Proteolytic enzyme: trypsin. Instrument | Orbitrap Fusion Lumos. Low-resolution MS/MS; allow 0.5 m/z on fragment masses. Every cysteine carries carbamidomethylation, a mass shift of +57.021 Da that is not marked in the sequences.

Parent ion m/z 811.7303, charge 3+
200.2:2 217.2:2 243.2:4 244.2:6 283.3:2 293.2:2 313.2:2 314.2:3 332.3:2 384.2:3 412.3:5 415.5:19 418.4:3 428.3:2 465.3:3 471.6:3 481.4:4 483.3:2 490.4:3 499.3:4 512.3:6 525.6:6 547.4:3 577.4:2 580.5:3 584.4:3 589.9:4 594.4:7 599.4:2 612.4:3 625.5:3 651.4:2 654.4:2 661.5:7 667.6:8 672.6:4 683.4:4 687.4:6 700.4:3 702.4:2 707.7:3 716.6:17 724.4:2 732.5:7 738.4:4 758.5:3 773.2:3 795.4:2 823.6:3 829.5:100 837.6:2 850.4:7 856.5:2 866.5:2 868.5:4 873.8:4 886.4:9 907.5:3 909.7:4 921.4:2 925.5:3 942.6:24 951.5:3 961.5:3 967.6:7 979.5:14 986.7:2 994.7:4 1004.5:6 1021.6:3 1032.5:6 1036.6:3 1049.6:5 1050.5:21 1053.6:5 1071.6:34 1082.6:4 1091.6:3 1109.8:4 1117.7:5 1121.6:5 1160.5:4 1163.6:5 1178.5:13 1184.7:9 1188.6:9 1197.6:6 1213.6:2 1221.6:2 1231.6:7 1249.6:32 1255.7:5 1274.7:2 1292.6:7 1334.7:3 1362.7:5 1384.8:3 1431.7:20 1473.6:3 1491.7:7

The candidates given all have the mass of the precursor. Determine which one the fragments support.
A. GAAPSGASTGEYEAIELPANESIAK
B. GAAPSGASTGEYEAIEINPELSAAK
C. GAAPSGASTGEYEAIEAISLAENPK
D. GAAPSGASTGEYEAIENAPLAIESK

Result: A, GAAPSGASTGEYEAIELPANESIAK. b and y ions matched in the spectrum: 26 for A, 22 for B, 22 for C and 21 for D.

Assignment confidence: firm
Peak labels: 384.2: b5+; 415.5: y8++; 418.4: y4+; 512.3: b7+; 547.4: y5+; 599.4: b8+; 661.5: y6+; 700.4: b9+; 732.5: y7+; 829.5: y8+; 868.5: b11-H2O+; 886.4: b11+; 942.6: y9+; 961.5: y18++; 1049.6: b12+; 1053.6: y10-H2O+; 1071.6: y10+; 1117.7: y22++; 1160.5: b13-H2O+; 1178.5: b13+; 1184.7: y11+; 1188.6: y24++; 1231.6: b14-H2O+; 1249.6: b14+; 1255.7: y12+; 1362.7: b15+; 1384.8: y13+; 1491.7: b16+